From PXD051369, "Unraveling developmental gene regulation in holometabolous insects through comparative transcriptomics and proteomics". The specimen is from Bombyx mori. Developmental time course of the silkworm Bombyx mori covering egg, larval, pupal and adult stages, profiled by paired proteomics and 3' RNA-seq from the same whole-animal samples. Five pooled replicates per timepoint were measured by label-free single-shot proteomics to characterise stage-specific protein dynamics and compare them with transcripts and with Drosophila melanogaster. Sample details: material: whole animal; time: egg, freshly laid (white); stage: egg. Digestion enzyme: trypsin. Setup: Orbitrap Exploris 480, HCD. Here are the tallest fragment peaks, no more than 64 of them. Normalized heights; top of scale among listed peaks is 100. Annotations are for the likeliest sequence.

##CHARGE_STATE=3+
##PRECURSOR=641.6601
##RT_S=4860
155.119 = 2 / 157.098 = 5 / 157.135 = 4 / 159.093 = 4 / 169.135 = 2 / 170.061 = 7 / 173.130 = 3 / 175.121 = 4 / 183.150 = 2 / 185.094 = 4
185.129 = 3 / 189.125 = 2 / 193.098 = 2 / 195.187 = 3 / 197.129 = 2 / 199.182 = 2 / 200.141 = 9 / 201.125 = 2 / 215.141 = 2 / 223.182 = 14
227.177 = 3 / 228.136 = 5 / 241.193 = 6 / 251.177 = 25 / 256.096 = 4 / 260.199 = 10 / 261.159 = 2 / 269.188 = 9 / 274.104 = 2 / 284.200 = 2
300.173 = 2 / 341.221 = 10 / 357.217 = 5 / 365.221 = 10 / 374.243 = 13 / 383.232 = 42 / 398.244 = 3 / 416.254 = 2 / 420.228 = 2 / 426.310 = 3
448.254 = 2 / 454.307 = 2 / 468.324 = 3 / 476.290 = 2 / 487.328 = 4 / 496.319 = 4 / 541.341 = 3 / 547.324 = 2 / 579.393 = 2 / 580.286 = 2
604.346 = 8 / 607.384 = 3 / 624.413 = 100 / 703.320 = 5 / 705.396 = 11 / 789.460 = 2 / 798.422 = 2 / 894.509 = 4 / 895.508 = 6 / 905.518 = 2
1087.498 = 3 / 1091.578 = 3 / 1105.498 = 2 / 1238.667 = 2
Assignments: y1 at 175.121, y4 at 476.290, y5 at 547.324, y6 at 604.346, y7 at 705.396, y9 at 905.518, y11 at 1091.578, b2 at 185.094, b10 at 1105.498, b10-H2O at 1087.498, a2 at 157.098
Top candidate: SPIYSHFGESITGASTIR, 0.90
Mods: none
Monoisotopic mass: 1921.9534 Da
Mass error: +2.6 ppm
Backbone bonds with an ion: 9 of 17
Neutral mass: 1921.958 Da
Residues the ladder does not order: S1-P2, I3-F7, G8-E9, S15-I17